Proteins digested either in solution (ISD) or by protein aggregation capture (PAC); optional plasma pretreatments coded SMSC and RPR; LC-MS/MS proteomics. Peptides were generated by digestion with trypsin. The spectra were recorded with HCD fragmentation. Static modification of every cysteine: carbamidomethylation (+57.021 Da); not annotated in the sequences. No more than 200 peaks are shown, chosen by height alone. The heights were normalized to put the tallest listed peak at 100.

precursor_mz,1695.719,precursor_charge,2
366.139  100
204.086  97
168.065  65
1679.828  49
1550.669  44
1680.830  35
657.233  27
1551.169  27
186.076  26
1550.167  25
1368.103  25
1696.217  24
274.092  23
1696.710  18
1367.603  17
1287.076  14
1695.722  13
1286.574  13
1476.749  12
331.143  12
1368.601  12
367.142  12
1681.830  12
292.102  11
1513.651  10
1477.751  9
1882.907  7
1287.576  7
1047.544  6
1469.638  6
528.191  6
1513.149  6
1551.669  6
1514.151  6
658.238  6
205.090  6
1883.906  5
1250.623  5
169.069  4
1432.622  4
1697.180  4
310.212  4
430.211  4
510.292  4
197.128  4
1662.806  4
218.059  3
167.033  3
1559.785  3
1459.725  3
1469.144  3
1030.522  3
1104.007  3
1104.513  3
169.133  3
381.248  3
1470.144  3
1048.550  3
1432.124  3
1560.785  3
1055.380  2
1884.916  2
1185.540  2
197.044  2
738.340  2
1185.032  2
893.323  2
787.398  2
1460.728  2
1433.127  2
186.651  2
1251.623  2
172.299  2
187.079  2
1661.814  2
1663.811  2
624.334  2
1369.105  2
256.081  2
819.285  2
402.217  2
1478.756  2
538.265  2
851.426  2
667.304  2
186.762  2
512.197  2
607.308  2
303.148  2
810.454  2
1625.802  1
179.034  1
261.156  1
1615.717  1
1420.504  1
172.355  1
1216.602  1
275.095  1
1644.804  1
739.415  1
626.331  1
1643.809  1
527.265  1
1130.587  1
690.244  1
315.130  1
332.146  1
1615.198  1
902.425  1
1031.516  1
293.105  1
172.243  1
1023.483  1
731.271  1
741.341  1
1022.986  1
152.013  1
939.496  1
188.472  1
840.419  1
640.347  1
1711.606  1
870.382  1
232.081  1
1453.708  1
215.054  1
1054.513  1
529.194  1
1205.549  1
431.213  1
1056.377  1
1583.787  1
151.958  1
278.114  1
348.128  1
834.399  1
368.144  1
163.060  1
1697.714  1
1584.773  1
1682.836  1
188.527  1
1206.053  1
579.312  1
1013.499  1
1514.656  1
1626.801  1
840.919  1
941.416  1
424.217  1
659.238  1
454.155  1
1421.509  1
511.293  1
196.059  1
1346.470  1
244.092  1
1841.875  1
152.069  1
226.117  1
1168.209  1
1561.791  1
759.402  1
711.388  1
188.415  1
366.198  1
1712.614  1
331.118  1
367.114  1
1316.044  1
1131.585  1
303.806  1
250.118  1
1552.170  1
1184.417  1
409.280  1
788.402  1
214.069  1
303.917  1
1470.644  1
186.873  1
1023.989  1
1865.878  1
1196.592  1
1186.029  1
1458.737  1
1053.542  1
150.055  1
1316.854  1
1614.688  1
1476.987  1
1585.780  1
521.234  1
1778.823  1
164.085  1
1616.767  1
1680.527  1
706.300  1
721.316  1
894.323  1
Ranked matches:
1. CGLVPVLAENYNK with an N-glycan of about 1914 Da, composition not settled, probability 90%
Precursor neutral mass: 3389.423 Da
Peak identities: 168.065 HexNAc-2H2O; 169.069 HexNAc-2H2O isotope; 169.133 internal-VP-CO; 186.076 HexNAc-H2O; 197.128 internal-VP; 204.086 HexNAc; 205.090 HexNAc isotope; 218.059 b2+; 244.092 internal-EN; 250.118 internal-NY-CO; 261.156 y2+; 274.092 NeuAc-H2O; 275.095 NeuAc-H2O isotope; 278.114 internal-NY; 292.102 NeuAc; 293.105 NeuAc isotope; 303.148 a3+; 310.212 internal-LVP; 315.130 internal-AEN; 331.143 b3+; 332.146 b3+ isotope; 366.139 HexHexNAc; 367.142 HexHexNAc isotope; 368.144 HexHexNAc 2nd isotope; 381.248 internal-PVLA; 402.217 a4+; 409.280 internal-LVPV; 430.211 b4+; 431.213 b4+ isotope; 510.292 internal-PVLAE; 511.293 internal-PVLAE isotope; 527.265 b5+; 528.191 Hex2HexNAc; 529.194 Hex2HexNAc isotope; 538.265 y4+; 624.334 internal-PVLAEN; 626.331 b6+; 657.233 HexHexNAcNeuAc; 658.238 HexHexNAcNeuAc isotope; 659.238 HexHexNAcNeuAc 2nd isotope; 667.304 y5+; 738.340 y6+; 739.415 b7+; 810.454 b8+; 840.419 Y1++; 840.919 Y1++ isotope; 851.426 y7+; 939.496 b9+; 1022.986 Y3++; 1023.483 Y3++ isotope; 1023.989 Y3++ 2nd isotope; 1030.522 y9-NH3+; 1047.544 y9+; 1048.550 y9+ isotope; 1104.007 Y4++; 1104.513 Y4++ isotope; 1185.032 Y5++; 1185.540 Y5++ isotope; 1216.602 b11+; 1476.749 Y0+; 1477.751 Y0+ isotope; 1478.756 Y0+ 2nd isotope; 1679.828 Y1+; 1680.830 Y1+ isotope; 1681.830 Y1+ 2nd isotope; 1682.836 Y1+ 3rd isotope; 1695.722 precursor++; 1696.217 precursor++ isotope; 1696.710 precursor++ 2nd isotope; 1882.907 Y2+; 1883.906 Y2+ isotope; 1884.916 Y2+ 2nd isotope